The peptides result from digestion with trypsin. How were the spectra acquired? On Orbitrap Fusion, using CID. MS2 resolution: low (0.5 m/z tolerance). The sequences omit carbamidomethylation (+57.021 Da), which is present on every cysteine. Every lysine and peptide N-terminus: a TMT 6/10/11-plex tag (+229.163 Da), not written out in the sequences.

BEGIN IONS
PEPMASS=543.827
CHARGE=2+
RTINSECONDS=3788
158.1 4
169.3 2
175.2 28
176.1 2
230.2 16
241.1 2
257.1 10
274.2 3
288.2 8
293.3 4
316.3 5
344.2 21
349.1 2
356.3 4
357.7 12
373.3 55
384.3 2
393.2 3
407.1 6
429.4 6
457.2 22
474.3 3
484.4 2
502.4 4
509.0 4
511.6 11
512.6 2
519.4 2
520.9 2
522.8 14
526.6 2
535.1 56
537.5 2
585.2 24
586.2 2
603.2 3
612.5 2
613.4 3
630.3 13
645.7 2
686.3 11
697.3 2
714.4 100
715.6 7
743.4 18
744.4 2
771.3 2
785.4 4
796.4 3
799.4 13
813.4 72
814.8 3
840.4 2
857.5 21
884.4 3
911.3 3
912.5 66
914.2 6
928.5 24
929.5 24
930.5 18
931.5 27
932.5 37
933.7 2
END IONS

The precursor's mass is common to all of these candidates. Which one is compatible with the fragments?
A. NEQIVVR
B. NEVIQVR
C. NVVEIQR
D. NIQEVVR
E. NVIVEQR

The answer is D, NIQEVVR.

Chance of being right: 99%
Fragment annotation: 175.2 y1, 274.2 y2, 373.3 y3, 502.4 y4, 630.3 y5, 743.4 y6, 344.2 b1, 457.2 b2, 585.2 b3, 714.4 b4, 813.4 b5, 912.5 b6, 158.1 y1-17, 257.1 y2-17, 612.5 y5-18, 613.4 y5-17, 697.3 b4-17, 796.4 b5-17, 429.4 a2, 686.3 a4, 785.4 a5, 535.1 parent-18^2, 586.2 b3 13C, 744.4 y6 13C